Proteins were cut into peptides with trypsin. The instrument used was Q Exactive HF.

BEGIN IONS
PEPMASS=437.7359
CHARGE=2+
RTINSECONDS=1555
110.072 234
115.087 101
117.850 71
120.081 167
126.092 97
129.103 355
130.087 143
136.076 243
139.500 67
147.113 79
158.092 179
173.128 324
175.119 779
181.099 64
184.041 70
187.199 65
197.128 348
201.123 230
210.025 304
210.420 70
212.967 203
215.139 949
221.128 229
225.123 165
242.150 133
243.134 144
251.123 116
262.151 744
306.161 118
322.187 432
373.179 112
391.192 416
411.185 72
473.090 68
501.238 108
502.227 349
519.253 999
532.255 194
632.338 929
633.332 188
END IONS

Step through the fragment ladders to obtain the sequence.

The 2+ precursor at m/z 437.7359 corresponds to a neutral mass of 873.457 Da.

y ions, from the C-terminus, starting at water plus a proton (19.018):
y1 175.119: +156.101 = R
y2 262.151: +87.032 = S
y3 391.192: +129.041 = E
y4 519.253: +128.061 = Q
y5 632.338: +113.085 = L/I
How far from the last y ion to MH+? 242.13 = a gap that fits E + L/I, or K + N (order open)

Together the steps give [242.13]LQESR, with each open stretch written as its mass. I and L are not distinguished.

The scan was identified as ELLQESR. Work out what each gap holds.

- EL: calculated 242.127, observed 242.13
Peptide mass: 873.456 Da (calculated).

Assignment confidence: high, 99%
Peak annotations:
519.253 → y4
215.139 → a2
632.338 → y5
175.119 → y1
262.151 → y2
391.192 → y3
502.227 → y4-NH3
158.092 → y1-NH3
225.123 → b2-H2O
243.134 → b2
242.150 → internal-LQ
251.123 → y4-H2O++
373.179 → y3-H2O
501.238 → y4-H2O